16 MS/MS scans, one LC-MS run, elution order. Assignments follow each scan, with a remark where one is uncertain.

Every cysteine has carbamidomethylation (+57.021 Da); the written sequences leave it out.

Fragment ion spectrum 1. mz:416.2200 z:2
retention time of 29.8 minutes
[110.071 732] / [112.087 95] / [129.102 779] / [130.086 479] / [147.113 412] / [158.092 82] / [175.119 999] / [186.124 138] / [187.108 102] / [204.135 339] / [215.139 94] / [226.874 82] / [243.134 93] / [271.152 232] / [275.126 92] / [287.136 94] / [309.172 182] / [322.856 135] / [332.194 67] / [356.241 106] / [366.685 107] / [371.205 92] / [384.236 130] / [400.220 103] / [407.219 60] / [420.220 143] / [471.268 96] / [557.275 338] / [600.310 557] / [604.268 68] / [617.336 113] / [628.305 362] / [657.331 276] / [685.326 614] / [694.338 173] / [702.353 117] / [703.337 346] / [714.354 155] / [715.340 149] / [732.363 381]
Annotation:
* 112.087 = immonium R-NH3
* 129.102 = y1-H2O
* 130.086 = y1-NH3
* 147.113 = y1
* 186.124 = y2-H2O
* 187.108 = a2
* 204.135 = y2
* 309.172 = y6++
* 332.194 = y4
* 366.685 = y7++
* 371.205 = b3
* 600.310 = y6-NH3
* 617.336 = y6
* 628.305 = b6
* 657.331 = a7
* 685.326 = b7
* 714.354 = y7-H2O
* 715.340 = y7-NH3
* 732.363 = y7
Shortlist: {"VDREGAGK": "99%"}

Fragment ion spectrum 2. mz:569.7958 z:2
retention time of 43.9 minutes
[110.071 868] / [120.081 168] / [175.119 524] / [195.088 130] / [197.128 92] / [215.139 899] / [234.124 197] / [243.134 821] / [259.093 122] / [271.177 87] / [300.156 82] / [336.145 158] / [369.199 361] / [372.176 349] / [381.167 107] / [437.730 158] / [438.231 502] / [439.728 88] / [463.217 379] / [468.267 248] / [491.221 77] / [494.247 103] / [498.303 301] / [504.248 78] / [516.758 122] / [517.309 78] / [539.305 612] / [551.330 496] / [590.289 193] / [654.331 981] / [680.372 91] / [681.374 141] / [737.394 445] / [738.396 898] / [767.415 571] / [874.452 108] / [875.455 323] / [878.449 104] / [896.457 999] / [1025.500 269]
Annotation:
* 110.071 = immonium H
* 175.119 = y1
* 195.088 = internal GH
* 215.139 = a2
* 243.134 = b2
* 259.093 = internal EE
* 300.156 = internal IDA
* 369.199 = y3
* 372.176 = b3
* 439.728 = y8-H2O++
* 468.267 = y4
* 504.248 = y9-H2O++
* 539.305 = y5
* 654.331 = y6
* 767.415 = y7
* 878.449 = y8-H2O
* 896.457 = y8
* 1025.500 = y9
Shortlist: {"LEEIDAVGHR": "99%"}

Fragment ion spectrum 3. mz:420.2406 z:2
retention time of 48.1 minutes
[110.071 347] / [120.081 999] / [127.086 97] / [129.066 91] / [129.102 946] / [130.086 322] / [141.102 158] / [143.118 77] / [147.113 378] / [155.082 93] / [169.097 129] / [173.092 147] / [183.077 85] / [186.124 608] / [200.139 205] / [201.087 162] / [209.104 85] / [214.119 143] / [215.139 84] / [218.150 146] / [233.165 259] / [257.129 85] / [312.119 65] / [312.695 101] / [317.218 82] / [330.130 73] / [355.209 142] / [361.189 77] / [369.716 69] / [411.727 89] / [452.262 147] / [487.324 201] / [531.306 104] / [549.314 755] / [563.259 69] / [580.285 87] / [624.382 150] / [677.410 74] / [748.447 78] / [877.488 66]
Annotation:
* 110.071 = immonium H
* 129.102 = y1-H2O
* 130.086 = y1-NH3
* 147.113 = y1
* 312.695 = y6++
* 317.218 = y3
* 369.716 = y7++
* 411.727 = precursor-NH3++
* 487.324 = y5
* 563.259 = b6-NH3
* 580.285 = b6
* 624.382 = y6
Shortlist: {"TNHGIGLK": "99%"}

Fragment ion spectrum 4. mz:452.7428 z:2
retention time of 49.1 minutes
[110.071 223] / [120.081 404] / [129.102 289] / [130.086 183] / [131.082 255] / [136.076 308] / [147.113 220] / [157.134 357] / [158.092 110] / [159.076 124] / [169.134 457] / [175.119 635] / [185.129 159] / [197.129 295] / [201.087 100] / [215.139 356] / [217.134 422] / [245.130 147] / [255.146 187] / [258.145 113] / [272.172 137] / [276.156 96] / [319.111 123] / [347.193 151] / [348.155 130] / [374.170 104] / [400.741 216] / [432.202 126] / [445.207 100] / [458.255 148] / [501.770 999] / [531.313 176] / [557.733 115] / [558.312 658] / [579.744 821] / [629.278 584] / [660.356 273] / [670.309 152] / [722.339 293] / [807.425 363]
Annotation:
* 120.081 = immonium F
* 129.102 = y1-H2O
* 130.086 = y1-NH3
* 147.113 = y1
* 217.134 = a2
* 245.130 = b2
* 258.145 = y2-H2O
* 276.156 = y2
* 347.193 = y3
* 348.155 = internal FEA
* 374.170 = b3
* 445.207 = b4
* 531.313 = y5
* 660.356 = y6
* 807.425 = y7
Shortlist: {"PFEALAEK": "99%"}

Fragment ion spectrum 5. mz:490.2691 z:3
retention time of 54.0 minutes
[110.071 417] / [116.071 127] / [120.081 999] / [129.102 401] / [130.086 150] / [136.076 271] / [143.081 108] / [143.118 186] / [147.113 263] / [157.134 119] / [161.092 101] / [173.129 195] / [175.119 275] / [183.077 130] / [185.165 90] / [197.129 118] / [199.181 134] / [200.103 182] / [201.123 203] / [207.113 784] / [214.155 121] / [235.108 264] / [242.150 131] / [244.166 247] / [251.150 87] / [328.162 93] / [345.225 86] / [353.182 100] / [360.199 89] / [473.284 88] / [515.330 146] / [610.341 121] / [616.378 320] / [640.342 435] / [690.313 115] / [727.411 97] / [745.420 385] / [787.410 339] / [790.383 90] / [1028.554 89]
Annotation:
* 110.071 = immonium H
* 120.081 = immonium F
* 129.102 = y1-H2O
* 130.086 = y1-NH3
* 147.113 = y1
* 183.077 = b2-NH3
* 200.103 = b2
* 242.150 = internal LAG
* 244.166 = y2
* 328.162 = b3
* 640.342 = y6
* 787.410 = y7
* 1028.554 = y10
Shortlist: {"AQQLAGIFGTTHPK": "99%"}

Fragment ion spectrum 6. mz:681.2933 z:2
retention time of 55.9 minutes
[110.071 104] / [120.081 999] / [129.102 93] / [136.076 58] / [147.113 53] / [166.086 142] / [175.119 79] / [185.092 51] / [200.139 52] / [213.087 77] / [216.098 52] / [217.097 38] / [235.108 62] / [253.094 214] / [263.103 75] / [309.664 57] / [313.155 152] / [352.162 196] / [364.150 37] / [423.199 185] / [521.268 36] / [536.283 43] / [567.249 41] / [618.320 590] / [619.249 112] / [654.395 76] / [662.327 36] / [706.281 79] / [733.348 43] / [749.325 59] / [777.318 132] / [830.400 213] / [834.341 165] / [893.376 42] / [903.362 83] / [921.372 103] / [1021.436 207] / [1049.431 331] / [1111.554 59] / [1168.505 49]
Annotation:
* 120.081 = immonium F
* 166.086 = y1
* 216.098 = internal SQ
* 313.155 = y2
* 423.199 = y3-H2O
* 619.249 = b5
* 706.281 = b6
* 749.325 = a7
* 777.318 = b7
* 834.341 = b8
* 893.376 = a9
* 903.362 = b9-H2O
* 921.372 = b9
* 1021.436 = a10
* 1049.431 = b10
Shortlist: {"SRMEDSAGSQFF": "99%"}

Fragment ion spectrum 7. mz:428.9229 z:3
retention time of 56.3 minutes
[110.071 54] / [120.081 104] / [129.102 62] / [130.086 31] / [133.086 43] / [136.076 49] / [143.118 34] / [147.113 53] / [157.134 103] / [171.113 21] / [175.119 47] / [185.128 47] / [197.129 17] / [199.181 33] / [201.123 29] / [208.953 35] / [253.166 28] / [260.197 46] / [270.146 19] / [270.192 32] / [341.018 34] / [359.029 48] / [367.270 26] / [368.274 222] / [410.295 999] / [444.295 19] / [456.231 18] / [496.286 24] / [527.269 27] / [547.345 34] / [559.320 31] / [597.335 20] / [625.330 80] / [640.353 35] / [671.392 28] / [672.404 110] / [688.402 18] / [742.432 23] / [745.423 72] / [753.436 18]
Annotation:
* 129.102 = y1-H2O
* 130.086 = y1-NH3
* 147.113 = y1
* 175.119 = b3-H2O++
* 253.166 = b2-NH3
* 260.197 = y2
* 270.192 = b2
* 496.286 = b4
* 547.345 = y5
* 597.335 = a5
* 625.330 = b5
Shortlist: {"LRPEEISSIIK": "90%"}

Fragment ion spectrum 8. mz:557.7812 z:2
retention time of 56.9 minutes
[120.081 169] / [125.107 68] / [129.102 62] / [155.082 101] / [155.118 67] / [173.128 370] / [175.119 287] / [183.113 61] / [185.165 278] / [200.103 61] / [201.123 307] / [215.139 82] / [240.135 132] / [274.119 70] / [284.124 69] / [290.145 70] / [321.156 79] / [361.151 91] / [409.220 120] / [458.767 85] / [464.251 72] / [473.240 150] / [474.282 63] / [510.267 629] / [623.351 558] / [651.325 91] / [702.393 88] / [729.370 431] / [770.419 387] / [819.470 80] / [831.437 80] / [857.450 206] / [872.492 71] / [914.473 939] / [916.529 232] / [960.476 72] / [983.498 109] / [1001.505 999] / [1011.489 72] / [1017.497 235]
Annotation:
* 155.082 = b2
* 175.119 = y1
* 284.124 = b3
* 474.282 = y3
* 702.393 = y5
* 831.437 = y6
* 960.476 = y7
* 1017.497 = y8
Shortlist: {"PGEEVELWR": "90%"}

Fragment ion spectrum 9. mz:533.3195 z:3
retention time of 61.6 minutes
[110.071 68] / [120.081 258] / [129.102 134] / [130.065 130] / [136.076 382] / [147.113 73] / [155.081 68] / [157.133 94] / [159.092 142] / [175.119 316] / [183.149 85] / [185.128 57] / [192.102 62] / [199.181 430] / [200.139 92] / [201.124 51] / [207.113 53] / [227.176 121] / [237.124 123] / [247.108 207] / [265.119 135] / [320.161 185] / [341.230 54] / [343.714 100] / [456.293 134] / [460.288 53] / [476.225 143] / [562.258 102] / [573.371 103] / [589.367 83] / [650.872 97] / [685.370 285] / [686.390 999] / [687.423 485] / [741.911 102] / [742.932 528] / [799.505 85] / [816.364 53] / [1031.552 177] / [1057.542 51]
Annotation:
* 120.081 = immonium F
* 157.133 = internal LA-CO
* 175.119 = y1
* 185.128 = internal LA
* 199.181 = a2
* 227.176 = b2
* 341.230 = y3-H2O
* 456.293 = y4
* 650.872 = y11++
* 686.390 = y12++
* 742.932 = y13++
* 1031.552 = y9
Shortlist: {"ILALRPEFTTPIAR": "90%"}

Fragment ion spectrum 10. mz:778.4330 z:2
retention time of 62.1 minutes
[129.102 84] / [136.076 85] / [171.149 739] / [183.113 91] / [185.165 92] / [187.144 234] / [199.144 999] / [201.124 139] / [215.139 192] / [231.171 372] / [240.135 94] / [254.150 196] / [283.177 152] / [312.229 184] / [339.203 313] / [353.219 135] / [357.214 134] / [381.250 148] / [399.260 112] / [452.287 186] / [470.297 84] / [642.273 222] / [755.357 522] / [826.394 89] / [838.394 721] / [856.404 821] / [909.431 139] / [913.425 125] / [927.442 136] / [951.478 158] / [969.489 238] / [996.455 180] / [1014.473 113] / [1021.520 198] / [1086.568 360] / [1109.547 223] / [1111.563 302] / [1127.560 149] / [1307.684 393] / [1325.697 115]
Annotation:
* 171.149 = a2
* 183.113 = internal IS-H2O
* 187.144 = internal LT-CO
* 199.144 = b2
* 201.124 = internal IS
* 215.139 = internal LT
* 231.171 = y2
* 283.177 = internal PGK
* 312.229 = b3
* 381.250 = b4-H2O
* 399.260 = b4
* 452.287 = b5-H2O
* 470.297 = b5
* 642.273 = internal PGKDED
* 1086.568 = y10
* 1111.563 = b11
* 1307.684 = b13-H2O
* 1325.697 = b13
Shortlist: {"VVISAPGKDEDLTIV": "90%"}

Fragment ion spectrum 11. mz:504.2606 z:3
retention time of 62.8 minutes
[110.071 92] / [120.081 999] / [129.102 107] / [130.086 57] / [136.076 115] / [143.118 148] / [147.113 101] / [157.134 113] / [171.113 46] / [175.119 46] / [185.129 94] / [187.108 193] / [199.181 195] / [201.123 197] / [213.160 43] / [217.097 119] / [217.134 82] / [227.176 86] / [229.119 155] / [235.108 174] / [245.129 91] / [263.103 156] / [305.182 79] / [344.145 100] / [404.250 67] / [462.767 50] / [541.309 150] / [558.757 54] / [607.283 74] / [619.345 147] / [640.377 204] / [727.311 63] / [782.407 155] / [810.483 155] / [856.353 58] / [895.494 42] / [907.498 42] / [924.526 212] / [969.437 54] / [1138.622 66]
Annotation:
* 110.071 = immonium H
* 120.081 = immonium F
* 157.134 = a2
* 175.119 = y1
* 185.129 = b2
* 558.757 = y9++
* 607.283 = y10++
* 727.311 = y6
* 856.353 = y7
* 969.437 = y8
Shortlist: {"ALIPFLEHDDANR": "98%"}

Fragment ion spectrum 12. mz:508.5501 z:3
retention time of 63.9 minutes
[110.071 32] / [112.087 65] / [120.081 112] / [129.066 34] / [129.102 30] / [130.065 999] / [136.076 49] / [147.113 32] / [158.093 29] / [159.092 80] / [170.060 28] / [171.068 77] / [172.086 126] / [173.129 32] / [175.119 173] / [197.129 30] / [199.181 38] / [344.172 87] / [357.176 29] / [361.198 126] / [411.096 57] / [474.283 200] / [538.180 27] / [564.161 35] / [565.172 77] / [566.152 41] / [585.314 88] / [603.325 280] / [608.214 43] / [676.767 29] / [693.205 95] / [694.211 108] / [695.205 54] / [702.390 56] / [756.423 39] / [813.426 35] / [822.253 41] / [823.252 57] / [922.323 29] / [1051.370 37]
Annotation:
* 112.087 = immonium R-NH3
* 129.066 = b2
* 158.093 = y1-NH3
* 159.092 = immonium W
* 175.119 = y1
* 344.172 = y2-NH3
* 361.198 = y2
* 474.283 = y3
* 564.161 = b6
* 585.314 = y4-H2O
* 603.325 = y4
* 693.205 = b7
* 702.390 = y5
* 813.426 = y6-H2O
* 822.253 = b8
Shortlist: {"AGIDPGEEVELWR with an iron(III) ion in place of three protons (+52.911 Da); the site is not settled": "90%"}

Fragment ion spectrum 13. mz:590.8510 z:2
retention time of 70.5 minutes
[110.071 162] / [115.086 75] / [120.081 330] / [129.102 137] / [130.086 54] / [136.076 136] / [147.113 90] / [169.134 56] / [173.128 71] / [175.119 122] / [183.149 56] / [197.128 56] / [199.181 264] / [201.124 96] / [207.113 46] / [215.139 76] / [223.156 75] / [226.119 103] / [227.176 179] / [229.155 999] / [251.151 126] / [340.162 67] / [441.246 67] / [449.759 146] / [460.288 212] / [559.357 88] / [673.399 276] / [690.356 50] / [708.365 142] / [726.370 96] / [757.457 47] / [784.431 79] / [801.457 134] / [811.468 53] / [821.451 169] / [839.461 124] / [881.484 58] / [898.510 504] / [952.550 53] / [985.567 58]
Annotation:
* 110.071 = immonium H
* 223.156 = a2
* 229.155 = y2
* 251.151 = b2
* 708.365 = b7-H2O
* 726.370 = b7
* 811.468 = a8
* 821.451 = b8-H2O
* 839.461 = b8
* 952.550 = b9
Shortlist: {"HISISTSLIPI": "80%"}

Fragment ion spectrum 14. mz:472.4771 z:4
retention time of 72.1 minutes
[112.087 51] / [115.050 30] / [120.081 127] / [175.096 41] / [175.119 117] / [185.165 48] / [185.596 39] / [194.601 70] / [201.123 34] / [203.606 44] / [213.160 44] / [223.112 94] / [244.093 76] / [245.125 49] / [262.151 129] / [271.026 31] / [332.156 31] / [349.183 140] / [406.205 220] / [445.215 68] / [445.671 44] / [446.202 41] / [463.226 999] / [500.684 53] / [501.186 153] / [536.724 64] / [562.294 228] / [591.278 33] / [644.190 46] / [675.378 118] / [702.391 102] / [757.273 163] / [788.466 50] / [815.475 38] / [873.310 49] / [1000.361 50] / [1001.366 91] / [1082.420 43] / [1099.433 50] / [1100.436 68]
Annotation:
* 112.087 = immonium R-NH3
* 115.050 = internal GG
* 120.081 = immonium F
* 175.096 = y3++
* 175.119 = y1
* 185.165 = internal VI-CO
* 194.601 = y4-H2O++
* 201.123 = b2
* 203.606 = y4++
* 213.160 = internal VI
* 223.112 = y5-H2O++
* 244.093 = internal DQ
* 245.125 = y2-NH3
* 262.151 = y2
* 332.156 = y3-NH3
* 349.183 = y3
* 406.205 = y4
* 446.202 = y5-NH3
* 463.226 = y5
* 562.294 = y6
* 644.190 = b5
* 675.378 = y7
* 757.273 = b6
* 788.466 = y8
* 1000.361 = b8
* 1099.433 = b9
* 1100.436 = b9 13C
Shortlist: {"LSFNEIDQVILVGGSSR and an iron(III) ion in place of three protons (+52.911 Da), position not fixed by the fragments": "90%"}

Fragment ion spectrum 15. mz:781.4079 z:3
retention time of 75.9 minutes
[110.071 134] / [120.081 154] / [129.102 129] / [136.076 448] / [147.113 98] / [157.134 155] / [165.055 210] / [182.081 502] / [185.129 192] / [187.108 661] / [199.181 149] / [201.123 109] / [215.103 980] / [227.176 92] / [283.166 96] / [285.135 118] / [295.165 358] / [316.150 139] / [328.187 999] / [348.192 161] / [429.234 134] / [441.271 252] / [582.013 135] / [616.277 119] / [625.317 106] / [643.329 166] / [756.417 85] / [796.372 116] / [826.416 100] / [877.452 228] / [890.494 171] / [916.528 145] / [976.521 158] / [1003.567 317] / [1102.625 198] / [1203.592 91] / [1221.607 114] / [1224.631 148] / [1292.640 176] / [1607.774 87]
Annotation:
* 110.071 = immonium H
* 136.076 = immonium Y
* 157.134 = internal LA-CO
* 182.081 = y1
* 185.129 = internal LA
* 187.108 = a2
* 199.181 = internal II-CO
* 201.123 = internal IS
* 215.103 = b2
* 227.176 = internal II
* 295.165 = y2
* 316.150 = internal ISD
* 328.187 = b3
* 348.192 = y3-H2O
* 429.234 = internal IISD
* 441.271 = b4
* 625.317 = b6-H2O
* 643.329 = b6
* 756.417 = b7
* 890.494 = y9
Shortlist: {"DVIISDIGCVVGSHVGPGTLALY": "90%"}

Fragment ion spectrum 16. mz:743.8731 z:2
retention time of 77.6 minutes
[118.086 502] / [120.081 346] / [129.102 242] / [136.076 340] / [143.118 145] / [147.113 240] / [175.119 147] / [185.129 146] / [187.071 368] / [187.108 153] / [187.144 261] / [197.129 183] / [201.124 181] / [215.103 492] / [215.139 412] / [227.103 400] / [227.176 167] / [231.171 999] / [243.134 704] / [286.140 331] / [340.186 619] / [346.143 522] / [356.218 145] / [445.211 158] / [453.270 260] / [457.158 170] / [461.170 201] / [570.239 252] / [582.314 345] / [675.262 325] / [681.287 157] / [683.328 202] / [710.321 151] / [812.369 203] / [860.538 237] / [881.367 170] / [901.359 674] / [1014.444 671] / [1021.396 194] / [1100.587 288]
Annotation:
* 118.086 = y1
* 187.108 = a2
* 215.103 = b2
* 231.171 = y2
* 340.186 = internal PEL
* 346.143 = b3
* 356.218 = internal ELL
* 445.211 = b4
* 453.270 = internal PELL
* 457.158 = internal DDPE
* 461.170 = internal DMVD
* 582.314 = internal PELLE
* 675.262 = b6
* 901.359 = b8
* 1014.444 = b9
Shortlist: {"VDMVDDPELLELV": "99%"}

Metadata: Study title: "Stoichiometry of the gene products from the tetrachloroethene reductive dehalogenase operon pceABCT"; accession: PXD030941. The sample comes from Dehalobacter restrictus. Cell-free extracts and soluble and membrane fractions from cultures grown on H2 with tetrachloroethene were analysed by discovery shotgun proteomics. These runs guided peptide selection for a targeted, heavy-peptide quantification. Proteolysis: trypsin. The peptide ions were fragmented by HCD; the mass spectrometer was Orbitrap Exploris 480.